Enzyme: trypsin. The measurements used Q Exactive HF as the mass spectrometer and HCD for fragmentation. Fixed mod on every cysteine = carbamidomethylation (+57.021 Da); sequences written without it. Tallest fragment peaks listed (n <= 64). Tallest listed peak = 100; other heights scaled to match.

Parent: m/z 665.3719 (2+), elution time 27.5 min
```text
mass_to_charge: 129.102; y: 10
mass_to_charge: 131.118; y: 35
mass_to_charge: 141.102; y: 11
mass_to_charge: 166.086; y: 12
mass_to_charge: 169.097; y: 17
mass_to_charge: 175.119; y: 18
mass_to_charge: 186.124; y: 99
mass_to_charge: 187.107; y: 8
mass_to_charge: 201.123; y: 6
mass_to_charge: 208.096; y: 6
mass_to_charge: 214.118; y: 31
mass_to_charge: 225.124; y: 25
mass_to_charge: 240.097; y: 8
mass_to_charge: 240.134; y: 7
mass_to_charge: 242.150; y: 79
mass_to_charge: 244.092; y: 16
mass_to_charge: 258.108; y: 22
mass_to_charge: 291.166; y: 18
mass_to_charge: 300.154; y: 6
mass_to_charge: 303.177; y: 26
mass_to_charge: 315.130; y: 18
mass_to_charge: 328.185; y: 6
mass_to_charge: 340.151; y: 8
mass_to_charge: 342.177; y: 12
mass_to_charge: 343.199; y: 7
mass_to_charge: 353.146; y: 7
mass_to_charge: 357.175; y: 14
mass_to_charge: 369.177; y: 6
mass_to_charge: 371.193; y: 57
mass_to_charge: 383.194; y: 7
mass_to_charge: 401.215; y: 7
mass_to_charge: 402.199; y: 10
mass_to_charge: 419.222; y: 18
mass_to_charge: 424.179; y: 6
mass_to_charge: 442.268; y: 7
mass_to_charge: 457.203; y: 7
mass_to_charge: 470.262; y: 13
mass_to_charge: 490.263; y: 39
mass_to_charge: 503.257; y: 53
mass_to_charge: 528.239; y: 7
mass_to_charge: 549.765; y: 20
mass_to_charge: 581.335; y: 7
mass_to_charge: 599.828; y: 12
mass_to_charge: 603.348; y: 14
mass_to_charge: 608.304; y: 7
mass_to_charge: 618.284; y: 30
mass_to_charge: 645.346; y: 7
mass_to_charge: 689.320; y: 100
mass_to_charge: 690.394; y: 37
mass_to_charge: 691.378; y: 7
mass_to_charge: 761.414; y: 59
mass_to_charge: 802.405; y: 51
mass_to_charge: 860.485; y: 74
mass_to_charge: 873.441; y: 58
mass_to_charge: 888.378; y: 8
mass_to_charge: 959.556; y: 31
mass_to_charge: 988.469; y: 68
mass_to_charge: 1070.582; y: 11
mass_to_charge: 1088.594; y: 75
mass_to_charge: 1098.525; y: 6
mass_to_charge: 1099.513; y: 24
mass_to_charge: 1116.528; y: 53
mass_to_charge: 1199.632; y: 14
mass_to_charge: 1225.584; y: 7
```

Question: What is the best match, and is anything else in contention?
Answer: IQEVVASIAQGSK (prob. 0.99)

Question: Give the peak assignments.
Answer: 129.10: y1-H2O; 225.12: b2-NH3; 242.15: b2; 291.17: y3; 328.19: internal EVV; 343.20: a3; 357.18: internal QEV; 371.19: b3; 401.22: y4-H2O; 402.20: y4-NH3; 419.22: y4; 442.27: a4; 470.26: b4; 490.26: y5; 599.83: y12-H2O^2; 603.35: y6; 761.41: y8; 860.49: y9; 959.56: y10; 1070.58: y11-H2O; 1088.59: y11; 1199.63: y12-NH3

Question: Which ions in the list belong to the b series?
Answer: b2, b3 and b4.

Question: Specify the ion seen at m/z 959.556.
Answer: The annotation at m/z 959.556 is y10, which stands for the last 10 residues (VVASIAQGSK), charge 1+.

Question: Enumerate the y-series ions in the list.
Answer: y3, y4, y5, y6, y8, y9, y10 and y11.